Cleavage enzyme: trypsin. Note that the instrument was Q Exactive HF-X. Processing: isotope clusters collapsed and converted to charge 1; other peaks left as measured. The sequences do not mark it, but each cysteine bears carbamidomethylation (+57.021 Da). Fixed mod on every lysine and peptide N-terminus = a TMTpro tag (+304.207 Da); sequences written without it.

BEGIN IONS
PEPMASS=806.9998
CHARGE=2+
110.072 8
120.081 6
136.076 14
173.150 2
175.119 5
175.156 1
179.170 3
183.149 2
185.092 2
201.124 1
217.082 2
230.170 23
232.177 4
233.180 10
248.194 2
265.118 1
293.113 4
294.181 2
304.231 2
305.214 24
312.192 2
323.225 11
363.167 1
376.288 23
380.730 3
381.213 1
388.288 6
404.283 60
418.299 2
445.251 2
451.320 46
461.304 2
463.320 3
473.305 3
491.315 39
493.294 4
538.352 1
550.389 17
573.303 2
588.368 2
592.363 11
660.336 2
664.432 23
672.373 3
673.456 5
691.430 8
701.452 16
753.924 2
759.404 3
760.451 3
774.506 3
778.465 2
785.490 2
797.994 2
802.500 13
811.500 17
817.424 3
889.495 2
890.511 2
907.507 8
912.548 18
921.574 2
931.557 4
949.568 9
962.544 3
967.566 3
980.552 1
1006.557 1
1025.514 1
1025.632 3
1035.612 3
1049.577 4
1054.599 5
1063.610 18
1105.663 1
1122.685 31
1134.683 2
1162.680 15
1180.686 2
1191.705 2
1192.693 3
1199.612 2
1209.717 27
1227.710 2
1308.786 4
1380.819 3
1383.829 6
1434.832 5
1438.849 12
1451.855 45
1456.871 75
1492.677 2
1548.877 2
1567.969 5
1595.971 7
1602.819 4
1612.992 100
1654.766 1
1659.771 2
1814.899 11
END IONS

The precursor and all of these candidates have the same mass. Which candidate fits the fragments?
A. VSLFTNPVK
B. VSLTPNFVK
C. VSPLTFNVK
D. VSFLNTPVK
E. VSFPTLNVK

The answer is C, VSPLTFNVK.

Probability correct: 99%
Fragment matches:
451.320 → y1
550.389 → y2
664.432 → y3
811.500 → y4
912.548 → y5
1025.632 → y6
1122.685 → y7
1209.717 → y8
404.283 → b1
491.315 → b2
588.368 → b3
701.452 → b4
802.500 → b5
949.568 → b6
1063.610 → b7
1162.680 → b8
1105.663 → y7-NH3
1191.705 → y8-H2O
1192.693 → y8-NH3
473.305 → b2-H2O
931.557 → b6-H2O
376.288 → a1
463.320 → a2
673.456 → a4
774.506 → a5
921.574 → a6
1035.612 → a7
1134.683 → a8
797.994 → p-H2O²⁺
1612.992 → p
185.092 → int SP
294.181 → int PLT-H2O
312.192 → int PLT
363.167 → int TFN
573.303 → int PLTFN
672.373 → int PLTFNV
120.081 → imm(F)
305.214 → intact tag